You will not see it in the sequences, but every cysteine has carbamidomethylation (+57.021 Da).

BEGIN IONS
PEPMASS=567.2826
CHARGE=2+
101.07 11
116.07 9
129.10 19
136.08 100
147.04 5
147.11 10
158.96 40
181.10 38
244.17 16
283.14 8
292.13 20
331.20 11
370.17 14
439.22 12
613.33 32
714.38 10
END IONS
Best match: YQQTPGQSPK (very high, 99%)
Precursor error: -0.6 ppm
Cleavages seen: 6 of 9
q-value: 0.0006
Precursor neutral mass: 1132.551 Da
Specificity: one end was not made by the enzyme
Residues the ladder does not order: Y1-Q2, P5-Q7
Fragment assignments:
y1+ 147.11
y2+ 244.17
y3+ 331.20
y6+ 613.33
y7+ 714.38
b2+ 292.13
y1-H2O+ 129.10
PGQ internal 283.14
PGQS internal 370.17
imm Q 101.07
imm Y 136.08

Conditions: The sample was sourced from Rattus norvegicus. Experimental condition: method: nanoLC-MS/MS, data-dependent acquisition, label-free. Protease for the digest: trypsin.